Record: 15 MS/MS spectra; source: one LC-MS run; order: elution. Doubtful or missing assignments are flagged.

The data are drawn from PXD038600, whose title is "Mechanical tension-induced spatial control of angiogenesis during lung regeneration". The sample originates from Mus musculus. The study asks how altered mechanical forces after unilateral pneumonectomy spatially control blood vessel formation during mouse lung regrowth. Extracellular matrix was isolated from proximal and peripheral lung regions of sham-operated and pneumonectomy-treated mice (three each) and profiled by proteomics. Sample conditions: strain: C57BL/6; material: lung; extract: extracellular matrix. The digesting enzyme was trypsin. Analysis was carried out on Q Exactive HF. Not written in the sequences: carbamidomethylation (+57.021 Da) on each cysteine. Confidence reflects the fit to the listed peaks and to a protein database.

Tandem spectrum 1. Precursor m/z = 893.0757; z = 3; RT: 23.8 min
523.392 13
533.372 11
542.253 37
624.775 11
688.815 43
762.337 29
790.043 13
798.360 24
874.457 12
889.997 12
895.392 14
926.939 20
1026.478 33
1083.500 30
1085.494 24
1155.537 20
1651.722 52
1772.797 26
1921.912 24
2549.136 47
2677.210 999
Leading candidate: GAP[+15.9949]GDRGEAGPP[+15.9949]GPAGFAGPP[+15.9949]GADGQP[+15.9949]GAK
Probability correct: 0.30
Fragment annotation:
| m/z | ion |
|---|---|
| 2677.210 | parent |
| 1651.722 | b19 |
| 2549.136 | y28 |
| 688.815 | b16^2 |
| 542.253 | y12^2 |
| 1026.478 | y11 |
| 1083.500 | y12 |
| 762.337 | b17^2 |
| 798.360 | y9-H2O |
| 1921.912 | y22 |
| 624.775 | b14^2 |

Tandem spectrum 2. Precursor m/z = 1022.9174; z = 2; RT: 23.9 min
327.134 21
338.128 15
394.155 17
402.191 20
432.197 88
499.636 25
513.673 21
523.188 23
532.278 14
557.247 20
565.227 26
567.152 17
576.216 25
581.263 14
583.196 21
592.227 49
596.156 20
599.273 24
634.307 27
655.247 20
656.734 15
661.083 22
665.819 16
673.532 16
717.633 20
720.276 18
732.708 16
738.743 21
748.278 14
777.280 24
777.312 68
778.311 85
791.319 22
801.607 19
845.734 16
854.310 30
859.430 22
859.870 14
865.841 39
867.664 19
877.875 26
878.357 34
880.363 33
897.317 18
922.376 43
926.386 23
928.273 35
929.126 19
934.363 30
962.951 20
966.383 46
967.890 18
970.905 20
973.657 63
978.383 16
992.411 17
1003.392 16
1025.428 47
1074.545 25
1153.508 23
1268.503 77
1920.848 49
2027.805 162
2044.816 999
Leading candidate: NSLSSQCN[+0.9840]QFTGQCPCR
Probability correct: 0.80
Competing matches: NSLSSQCNQ[+0.9840]FTGQCPCR (0.10)
The fragments leave the site open.
Protein match: Laminin subunit beta-3 (Lamb3, Q61087)
Species: Mus musculus
Fragment annotation (best match):
| m/z | ion |
|---|---|
| 2044.816 | parent |
| 432.197 | y3 |
| 1268.503 | b11 |
| 777.312 | b7 |
| 592.227 | y4 |
| 1025.428 | y8 |
| 922.376 | y15^2 |
| 865.841 | y14^2 |
| 878.357 | y7 |
| 599.273 | b6-H2O |
| 1153.508 | y9 |
| 402.191 | b4 |
| 720.276 | y5 |
| 1003.392 | b9-NH3 |

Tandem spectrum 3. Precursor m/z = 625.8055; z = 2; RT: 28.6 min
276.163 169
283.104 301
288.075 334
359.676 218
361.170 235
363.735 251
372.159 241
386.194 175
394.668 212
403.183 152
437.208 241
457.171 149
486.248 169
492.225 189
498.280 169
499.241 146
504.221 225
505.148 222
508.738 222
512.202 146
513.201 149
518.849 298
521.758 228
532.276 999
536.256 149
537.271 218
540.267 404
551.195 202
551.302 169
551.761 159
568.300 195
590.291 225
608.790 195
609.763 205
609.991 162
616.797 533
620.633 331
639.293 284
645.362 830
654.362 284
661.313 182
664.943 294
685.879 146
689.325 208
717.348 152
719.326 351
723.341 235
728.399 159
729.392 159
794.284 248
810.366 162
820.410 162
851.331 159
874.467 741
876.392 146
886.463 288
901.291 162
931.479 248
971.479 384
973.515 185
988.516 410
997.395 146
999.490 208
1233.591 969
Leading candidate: N[+0.9840]FNTQLQQTR
Probability correct: 0.85
Competing matches: NFN[+0.9840]TQLQQTR (0.05)
The fragments leave the site open.
Mods: deamidation on N1
Elemental formula: C52H83N17O19
Precursor mass error: -6.9 ppm
Protein match: Laminin subunit beta-3 (Lamb3, Q61087)
Species: Mus musculus
Fragment annotation (best match):
| m/z | ion |
|---|---|
| 532.276 | y4 |
| 645.362 | y5 |
| 874.467 | y7 |
| 616.797 | parent-H2O^2 |
| 988.516 | y8 |
| 971.479 | y8-NH3 |
| 719.326 | b6 |
| 568.300 | y9^2 |
| 276.163 | y2 |
| 486.248 | y8-NH3^2 |

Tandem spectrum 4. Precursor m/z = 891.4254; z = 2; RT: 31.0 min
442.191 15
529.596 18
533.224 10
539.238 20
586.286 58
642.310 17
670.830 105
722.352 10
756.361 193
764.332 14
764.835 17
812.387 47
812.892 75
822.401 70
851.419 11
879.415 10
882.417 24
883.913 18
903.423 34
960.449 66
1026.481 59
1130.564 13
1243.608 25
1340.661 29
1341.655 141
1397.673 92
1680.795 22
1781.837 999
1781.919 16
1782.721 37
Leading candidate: TGPEGPP[+15.9949]GLGFP[+15.9949]GP[+15.9949]P[+15.9949]GQR
Probability correct: 0.75
Fragment annotation:
| m/z | ion |
|---|---|
| 1781.837 | parent |
| 756.361 | y7 |
| 670.830 | y13^2 |
| 1397.673 | y14 |
| 812.892 | y16^2+i |
| 822.401 | b9 |
| 960.449 | y9 |
| 1026.481 | b11 |
| 586.286 | y5 |
| 812.387 | y16^2 |
| 903.423 | y8 |
| 1340.661 | y13 |
| 1243.608 | y12 |
| 882.417 | parent-H2O^2 |
| 1680.795 | y17 |
| 539.238 | b6 |
| 442.191 | b5 |
| 1130.564 | y11 |
| 851.419 | a10 |
| 879.415 | b10 |

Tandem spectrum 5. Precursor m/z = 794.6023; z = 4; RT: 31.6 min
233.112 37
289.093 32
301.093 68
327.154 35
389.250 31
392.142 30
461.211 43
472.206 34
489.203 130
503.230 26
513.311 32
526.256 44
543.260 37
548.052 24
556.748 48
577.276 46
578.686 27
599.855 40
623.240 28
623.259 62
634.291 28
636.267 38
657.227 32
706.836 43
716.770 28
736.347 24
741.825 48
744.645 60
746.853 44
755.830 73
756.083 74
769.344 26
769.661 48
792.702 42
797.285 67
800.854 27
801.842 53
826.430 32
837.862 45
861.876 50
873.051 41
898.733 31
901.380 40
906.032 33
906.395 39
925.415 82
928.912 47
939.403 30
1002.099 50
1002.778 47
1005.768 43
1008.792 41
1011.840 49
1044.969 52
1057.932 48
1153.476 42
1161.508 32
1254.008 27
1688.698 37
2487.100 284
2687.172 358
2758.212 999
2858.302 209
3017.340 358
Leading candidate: GTCVAAEDQRPINYCETGLHN[+0.9840]CDIPQR
Probability correct: 0.75
Fragment annotation:
| m/z | ion |
|---|---|
| 2758.212 | y23 |
| 2687.172 | y22 |
| 3017.340 | y25 |
| 2487.100 | y20 |
| 489.203 | b5 |
| 301.093 | b3-H2O |
| 577.276 | y9^2 |
| 706.836 | b13^2 |
| 513.311 | y4 |
| 939.403 | y15^2 |
| 800.854 | y13^2 |

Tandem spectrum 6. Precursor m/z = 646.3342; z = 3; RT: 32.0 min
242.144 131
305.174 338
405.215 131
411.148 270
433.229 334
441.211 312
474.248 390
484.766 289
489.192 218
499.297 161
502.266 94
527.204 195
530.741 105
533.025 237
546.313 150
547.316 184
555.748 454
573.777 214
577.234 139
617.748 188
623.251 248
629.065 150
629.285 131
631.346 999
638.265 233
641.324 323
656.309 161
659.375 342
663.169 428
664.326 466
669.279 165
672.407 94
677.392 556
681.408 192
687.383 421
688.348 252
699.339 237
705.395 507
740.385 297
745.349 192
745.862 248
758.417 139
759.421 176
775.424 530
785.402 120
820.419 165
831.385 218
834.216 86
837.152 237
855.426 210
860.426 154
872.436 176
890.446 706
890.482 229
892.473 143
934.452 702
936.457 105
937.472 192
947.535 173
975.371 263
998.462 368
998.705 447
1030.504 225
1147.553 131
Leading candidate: KAQTLYN[+0.9840]NIDQTIQSAK
Probability correct: 0.80
Competing matches: KAQTLYNN[+0.9840]IDQTIQSAK (0.10)
The fragments leave the site open.
Protein match: Laminin subunit alpha-3 (Lama3, Q61789)
Species: Mus musculus
Fragment annotation (best match):
| m/z | ion |
|---|---|
| 890.446 | y8 |
| 934.452 | b8 |
| 677.392 | a6 |
| 775.424 | y7 |
| 705.395 | b6 |
| 687.383 | b6-H2O |
| 305.174 | y3 |
| 433.229 | y4 |
| 688.348 | b6-NH3 |
| 745.862 | y13-H2O^2 |
| 1030.504 | b9-NH3 |
| 872.436 | y8-H2O |
| 820.419 | b7 |
| 860.426 | b15^2 |
| 546.313 | y5 |
| 758.417 | y7-NH3 |
| 502.266 | y9^2 |

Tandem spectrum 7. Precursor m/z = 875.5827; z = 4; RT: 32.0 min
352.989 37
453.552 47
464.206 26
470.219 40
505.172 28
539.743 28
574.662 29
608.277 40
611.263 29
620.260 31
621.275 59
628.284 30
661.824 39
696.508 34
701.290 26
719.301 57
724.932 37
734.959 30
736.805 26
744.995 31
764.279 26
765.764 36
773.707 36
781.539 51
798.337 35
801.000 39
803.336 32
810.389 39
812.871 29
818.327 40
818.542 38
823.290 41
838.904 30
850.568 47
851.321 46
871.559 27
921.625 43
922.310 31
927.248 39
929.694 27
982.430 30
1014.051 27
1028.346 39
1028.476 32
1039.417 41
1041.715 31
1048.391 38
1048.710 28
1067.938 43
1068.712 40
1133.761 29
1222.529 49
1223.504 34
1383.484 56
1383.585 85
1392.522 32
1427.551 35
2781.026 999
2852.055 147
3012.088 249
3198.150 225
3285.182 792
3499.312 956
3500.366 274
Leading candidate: TLSGECAPCDCNGN[+0.9840]SHECLDGSGFCLHCQR
Probability correct: 0.85
Mods: deamidation on N14
Elemental formula: C135H207N45O53S6
Precursor mass error: -5.5 ppm
Protein match: Laminin subunit alpha-4 (Lama4, P97927)
Species: Mus musculus
Fragment annotation:
| m/z | ion |
|---|---|
| 2781.026 | y23 |
| 3499.312 | parent |
| 3285.182 | y28 |
| 3012.088 | y25 |
| 3198.150 | y27 |
| 2852.055 | y24 |
| 719.301 | b7 |
| 1039.417 | y17^2 |
| 470.219 | b5-H2O |
| 798.337 | b8-H2O |
| 611.263 | y10^2 |
| 701.290 | b7-H2O |

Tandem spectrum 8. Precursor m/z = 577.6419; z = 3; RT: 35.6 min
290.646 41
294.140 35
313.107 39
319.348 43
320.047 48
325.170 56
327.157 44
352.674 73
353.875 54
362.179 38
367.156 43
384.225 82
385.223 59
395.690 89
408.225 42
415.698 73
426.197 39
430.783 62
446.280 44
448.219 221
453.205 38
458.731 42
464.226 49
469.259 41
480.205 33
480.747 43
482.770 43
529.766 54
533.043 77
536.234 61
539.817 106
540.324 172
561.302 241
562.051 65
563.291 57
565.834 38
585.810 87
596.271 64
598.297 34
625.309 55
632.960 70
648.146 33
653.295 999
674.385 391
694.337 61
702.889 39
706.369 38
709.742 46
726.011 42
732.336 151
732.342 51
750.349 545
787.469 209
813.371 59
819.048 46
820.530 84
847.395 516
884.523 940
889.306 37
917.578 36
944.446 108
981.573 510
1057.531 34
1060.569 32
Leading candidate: GDRGPP[+15.9949]GPPPLILP[+15.9949]GMK
Probability correct: 0.55
Competing matches: GDRGPP[+15.9949]GPPPLILPGM[+15.9949]K (0.15)
The fragments leave the site open.
Fragment annotation (best match):
| m/z | ion |
|---|---|
| 653.295 | b7 |
| 884.523 | y8 |
| 750.349 | b8 |
| 847.395 | b9 |
| 981.573 | y9 |
| 674.385 | y6 |
| 561.302 | y5 |
| 448.219 | y4 |
| 787.469 | y7 |
| 944.446 | b10 |
| 539.817 | y10^2 |
| 585.810 | b12^2 |
| 596.271 | b6 |
| 732.342 | b8-H2O |
| 327.157 | b7^2 |
| 482.770 | y9-NH3^2 |
| 1057.531 | b11 |

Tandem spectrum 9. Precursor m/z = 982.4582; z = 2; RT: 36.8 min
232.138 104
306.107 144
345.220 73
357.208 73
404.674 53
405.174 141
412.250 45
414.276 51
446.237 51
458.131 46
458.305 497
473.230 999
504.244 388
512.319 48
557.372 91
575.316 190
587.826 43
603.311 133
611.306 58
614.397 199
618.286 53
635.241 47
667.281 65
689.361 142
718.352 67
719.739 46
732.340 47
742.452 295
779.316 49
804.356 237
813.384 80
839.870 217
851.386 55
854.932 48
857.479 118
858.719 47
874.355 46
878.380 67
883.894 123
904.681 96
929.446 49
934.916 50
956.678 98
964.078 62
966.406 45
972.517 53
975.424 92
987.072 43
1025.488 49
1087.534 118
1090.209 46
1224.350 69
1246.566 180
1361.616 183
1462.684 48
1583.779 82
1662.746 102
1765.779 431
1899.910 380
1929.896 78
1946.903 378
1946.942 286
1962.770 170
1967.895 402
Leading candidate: VVSAM[+15.9949]VN[+0.9840]CNDDQGVLLGR
Probability correct: 0.80
Competing matches: VVSAM[+15.9949]VNCN[+0.9840]DDQGVLLGR (0.20)
The fragments leave the site open.
Protein match: Protein-glutamine gamma-glutamyltransferase 2 (Tgm2, P21981)
Species: Mus musculus
Fragment annotation (best match):
| m/z | ion |
|---|---|
| 458.305 | y4 |
| 1765.779 | y16 |
| 504.244 | b5 |
| 742.452 | y7 |
| 804.356 | y14^2 |
| 839.870 | y15^2 |
| 614.397 | y6 |
| 575.316 | a6 |
| 1361.616 | y12 |
| 1246.566 | y11 |
| 306.107 | SAM[+15.9949] internal |
| 405.174 | VSAM[+15.9949] internal |
| 603.311 | b6 |
| 857.479 | y8 |
| 232.138 | y2 |
| 557.372 | y5 |
| 345.220 | y3 |
| 357.208 | b4 |
| 718.352 | b7 |
| 878.380 | b8 |
| 972.517 | y9 |

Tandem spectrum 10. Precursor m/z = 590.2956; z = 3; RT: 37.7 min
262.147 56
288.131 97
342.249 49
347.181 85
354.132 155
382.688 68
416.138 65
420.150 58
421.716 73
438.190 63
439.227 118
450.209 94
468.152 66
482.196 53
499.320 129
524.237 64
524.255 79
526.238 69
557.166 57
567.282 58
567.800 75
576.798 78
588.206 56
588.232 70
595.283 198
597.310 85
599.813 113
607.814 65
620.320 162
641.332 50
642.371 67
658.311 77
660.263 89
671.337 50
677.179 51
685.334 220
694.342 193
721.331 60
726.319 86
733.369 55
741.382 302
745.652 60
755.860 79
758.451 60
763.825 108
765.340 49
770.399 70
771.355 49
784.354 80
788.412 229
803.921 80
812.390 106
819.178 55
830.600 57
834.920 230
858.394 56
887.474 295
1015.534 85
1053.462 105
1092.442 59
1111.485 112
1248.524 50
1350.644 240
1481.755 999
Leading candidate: TWLESHQVENN[+0.9840]GLLK
Probability correct: 0.65
Competing matches: TWLESHQVEN[+0.9840]NGLLK (0.15)
The fragments leave the site open.
Protein match: Laminin subunit alpha-3 (Lama3, Q61789)
Species: Mus musculus
Fragment annotation (best match):
| m/z | ion |
|---|---|
| 1481.755 | y13 |
| 741.382 | y13^2 |
| 887.474 | y8 |
| 1350.644 | y12-H2O |
| 788.412 | y7 |
| 620.320 | y11^2 |
| 288.131 | b2 |
| 1015.534 | y9 |
| 576.798 | y10^2 |
| 567.800 | y10-H2O^2 |
| 770.399 | y7-H2O |
| 416.138 | ENN[+0.9840]G internal |
| 482.196 | ESHQ internal |

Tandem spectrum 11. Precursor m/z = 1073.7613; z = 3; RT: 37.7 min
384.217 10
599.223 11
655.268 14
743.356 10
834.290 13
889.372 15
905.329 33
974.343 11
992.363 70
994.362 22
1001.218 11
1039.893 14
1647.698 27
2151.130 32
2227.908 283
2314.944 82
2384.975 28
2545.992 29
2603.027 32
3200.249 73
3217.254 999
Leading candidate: DGSDELGCASPPPCEPNEFACEN[+0.9840]GHCALK
Probability correct: 0.40
Competing matches: DGSDELGCASPPPCEPN[+0.9840]EFACENGHCALK (0.10)
The fragments leave the site open.
Fragment annotation (best match):
| m/z | ion |
|---|---|
| 2227.908 | y19 |
| 2314.944 | y20 |
| 992.363 | b10 |
| 905.329 | b9 |
| 2603.027 | y23 |
| 2545.992 | y22 |
| 1647.698 | y14 |
| 834.290 | b8 |
| 974.343 | b10-H2O |
| 599.223 | b6-H2O |

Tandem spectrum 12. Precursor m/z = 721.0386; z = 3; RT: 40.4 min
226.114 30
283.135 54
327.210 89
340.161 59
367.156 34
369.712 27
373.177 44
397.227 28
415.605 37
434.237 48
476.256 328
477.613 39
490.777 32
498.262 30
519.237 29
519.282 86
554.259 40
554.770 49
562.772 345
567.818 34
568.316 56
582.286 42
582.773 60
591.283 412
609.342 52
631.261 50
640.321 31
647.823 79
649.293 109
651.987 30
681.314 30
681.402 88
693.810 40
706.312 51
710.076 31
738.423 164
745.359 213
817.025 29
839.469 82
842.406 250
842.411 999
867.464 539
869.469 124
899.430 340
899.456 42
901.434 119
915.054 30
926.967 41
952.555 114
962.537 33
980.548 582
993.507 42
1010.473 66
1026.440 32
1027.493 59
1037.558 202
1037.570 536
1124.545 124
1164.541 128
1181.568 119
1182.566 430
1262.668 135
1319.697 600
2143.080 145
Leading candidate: RGLP[+15.9949]GALGEIGPQGPPGDPGFR
Probability correct: 0.70
Fragment annotation:
| m/z | ion |
|---|---|
| 842.411 | y8 |
| 1319.697 | b14 |
| 980.548 | b10 |
| 867.464 | b9 |
| 1037.570 | b11 |
| 591.283 | y5 |
| 562.772 | y11^2 |
| 899.430 | y9 |
| 476.256 | y4 |
| 745.359 | y7 |
| 738.423 | b8 |
| 1262.668 | b13 |
| 1164.541 | y12-NH3 |
| 1124.545 | y11 |
| 1181.568 | y12 |
| 952.555 | a10 |
| 327.210 | b3 |
| 681.402 | b7 |
| 519.282 | b11^2 |
| 839.469 | a9 |
| 647.823 | y13^2 |
| 1010.473 | y10-NH3 |
| 582.773 | y12-NH3^2 |
| 340.161 | GPQG internal |
| 1027.493 | y10 |
| 568.316 | b6 |
| 434.237 | b9^2 |
| 373.177 | y7^2 |
| 582.286 | y12-H2O^2 |
| 554.259 | y11-NH3^2 |
| 367.156 | PPGD internal |
| 567.818 | b12^2 |
| 962.537 | b10-H2O |
| 490.777 | b10^2 |
| 369.712 | b8^2 |

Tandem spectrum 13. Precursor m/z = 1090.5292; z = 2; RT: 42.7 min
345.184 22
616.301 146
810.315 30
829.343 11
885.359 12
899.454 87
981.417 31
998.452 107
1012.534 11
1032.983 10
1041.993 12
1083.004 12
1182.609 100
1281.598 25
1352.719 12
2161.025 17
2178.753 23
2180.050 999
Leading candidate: GNAGENGDIGLP[+15.9949]GLP[+15.9949]GLP[+15.9949]GTP[+15.9949]GR
Probability correct: 0.40
Fragment annotation:
| m/z | ion |
|---|---|
| 2180.050 | parent |
| 616.301 | y6 |
| 998.452 | b11 |
| 1182.609 | y12 |
| 899.454 | y9 |
| 981.417 | b11-NH3 |
| 1281.598 | b14 |
| 345.184 | y3 |
| 885.359 | b10 |
| 1352.719 | y14 |
| 1012.534 | y10 |

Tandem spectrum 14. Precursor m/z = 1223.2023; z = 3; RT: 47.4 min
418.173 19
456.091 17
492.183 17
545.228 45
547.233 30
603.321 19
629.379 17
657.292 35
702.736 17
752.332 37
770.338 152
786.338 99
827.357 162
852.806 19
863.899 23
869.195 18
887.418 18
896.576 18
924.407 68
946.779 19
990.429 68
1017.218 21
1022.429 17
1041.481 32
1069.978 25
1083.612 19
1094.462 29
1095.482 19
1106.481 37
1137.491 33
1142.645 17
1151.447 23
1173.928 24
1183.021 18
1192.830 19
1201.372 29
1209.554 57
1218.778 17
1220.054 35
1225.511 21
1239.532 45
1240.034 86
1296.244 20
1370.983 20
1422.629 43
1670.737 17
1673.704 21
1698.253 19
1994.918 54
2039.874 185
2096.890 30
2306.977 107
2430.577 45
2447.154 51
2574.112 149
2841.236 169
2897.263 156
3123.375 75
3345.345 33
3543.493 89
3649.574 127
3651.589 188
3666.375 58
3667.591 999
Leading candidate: GSQGSQGPAGPP[+15.9949]GPP[+15.9949]GPP[+15.9949]GPP[+15.9949]GVSGGGYDFGFEGDFYR
Probability correct: 0.30
Fragment annotation:
| m/z | ion |
|---|---|
| 3667.591 | parent |
| 2039.874 | y19 |
| 2841.236 | y28 |
| 827.357 | b10 |
| 770.338 | b9 |
| 2574.112 | y25 |
| 2306.977 | y22 |
| 786.338 | y6 |
| 3123.375 | y32 |
| 924.407 | b11 |
| 990.429 | y8 |
| 1994.918 | b23 |
| 545.228 | b6 |
| 752.332 | b9-H2O |
| 657.292 | y5 |
| 1137.491 | y9 |
| 2096.890 | y20 |
| 1673.704 | y15 |
| 1698.253 | y35^2 |

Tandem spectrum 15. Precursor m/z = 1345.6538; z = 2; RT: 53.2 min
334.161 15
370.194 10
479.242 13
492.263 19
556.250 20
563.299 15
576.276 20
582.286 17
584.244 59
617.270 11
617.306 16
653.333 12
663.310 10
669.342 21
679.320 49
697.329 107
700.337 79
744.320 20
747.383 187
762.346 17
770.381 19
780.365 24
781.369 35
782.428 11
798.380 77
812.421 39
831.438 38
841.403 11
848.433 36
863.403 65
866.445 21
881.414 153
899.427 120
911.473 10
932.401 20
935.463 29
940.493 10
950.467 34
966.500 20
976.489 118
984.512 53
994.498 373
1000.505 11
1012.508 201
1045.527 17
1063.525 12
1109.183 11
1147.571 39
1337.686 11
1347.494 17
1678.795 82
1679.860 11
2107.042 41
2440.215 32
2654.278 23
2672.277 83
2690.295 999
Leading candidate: none found